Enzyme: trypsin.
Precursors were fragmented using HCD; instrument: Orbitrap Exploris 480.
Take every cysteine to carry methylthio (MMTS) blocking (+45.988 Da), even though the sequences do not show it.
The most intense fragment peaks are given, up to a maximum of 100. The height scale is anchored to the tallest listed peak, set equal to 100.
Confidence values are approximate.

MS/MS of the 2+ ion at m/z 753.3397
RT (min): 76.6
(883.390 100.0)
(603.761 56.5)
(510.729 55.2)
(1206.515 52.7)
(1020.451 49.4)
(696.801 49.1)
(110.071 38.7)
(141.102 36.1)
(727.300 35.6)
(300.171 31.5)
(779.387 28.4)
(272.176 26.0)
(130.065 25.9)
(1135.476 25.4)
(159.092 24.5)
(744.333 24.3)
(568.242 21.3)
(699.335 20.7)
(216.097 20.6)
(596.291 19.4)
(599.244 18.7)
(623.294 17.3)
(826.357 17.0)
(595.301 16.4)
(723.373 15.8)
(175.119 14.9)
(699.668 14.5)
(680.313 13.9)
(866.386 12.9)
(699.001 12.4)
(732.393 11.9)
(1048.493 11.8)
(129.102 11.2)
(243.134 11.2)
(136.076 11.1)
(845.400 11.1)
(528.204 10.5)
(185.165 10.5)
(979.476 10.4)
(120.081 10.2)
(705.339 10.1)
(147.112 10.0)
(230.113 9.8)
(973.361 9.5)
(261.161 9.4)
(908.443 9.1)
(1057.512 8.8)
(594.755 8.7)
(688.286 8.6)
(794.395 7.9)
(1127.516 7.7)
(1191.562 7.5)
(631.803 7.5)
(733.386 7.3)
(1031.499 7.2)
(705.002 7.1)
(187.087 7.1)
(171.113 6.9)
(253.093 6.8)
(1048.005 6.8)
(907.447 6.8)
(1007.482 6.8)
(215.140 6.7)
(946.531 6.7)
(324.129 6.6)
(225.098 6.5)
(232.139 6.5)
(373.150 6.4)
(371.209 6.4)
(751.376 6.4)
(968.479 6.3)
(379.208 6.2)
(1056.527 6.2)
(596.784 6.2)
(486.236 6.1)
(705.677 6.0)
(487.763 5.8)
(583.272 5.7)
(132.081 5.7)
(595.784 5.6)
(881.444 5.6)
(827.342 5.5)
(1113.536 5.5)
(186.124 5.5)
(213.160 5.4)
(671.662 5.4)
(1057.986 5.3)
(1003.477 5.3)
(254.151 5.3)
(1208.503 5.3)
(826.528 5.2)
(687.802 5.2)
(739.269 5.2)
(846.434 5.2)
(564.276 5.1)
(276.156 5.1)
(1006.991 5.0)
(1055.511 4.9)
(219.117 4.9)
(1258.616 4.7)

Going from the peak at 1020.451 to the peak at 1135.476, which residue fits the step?
Observed difference: 115.025. Matching residue: aspartate (D). Residue mass: 115.027.

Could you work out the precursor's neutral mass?
Multiplying (m/z − 1.00728) by 2 gives a neutral mass of 1504.665 Da.

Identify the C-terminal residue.
Arginine, written R.

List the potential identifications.
LWADHGVQACFGR (0.99)

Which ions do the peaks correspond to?
883.390,y8
603.761,y11(2+)
510.729,y9(2+)
1206.515,y11
1020.451,y9
696.801,y12(2+)
110.071,H immonium
727.300,y6
300.171,b2
779.387,b7
272.176,a2
1135.476,y10
159.092,W immonium
744.333,precursor-18(2+)
568.242,y10(2+)
599.244,y5
623.294,b5
595.301,a5
175.119,y1
680.313,b6
528.204,y4
120.081,F immonium
594.755,y11-18(2+)
688.286,y12-17(2+)
253.093,internal DH
907.447,b8
324.129,internal ADH
225.098,internal DH-28
232.139,y2
373.150,internal WAD
371.209,b3
379.208,y3
486.236,b4
687.802,y12-18(2+)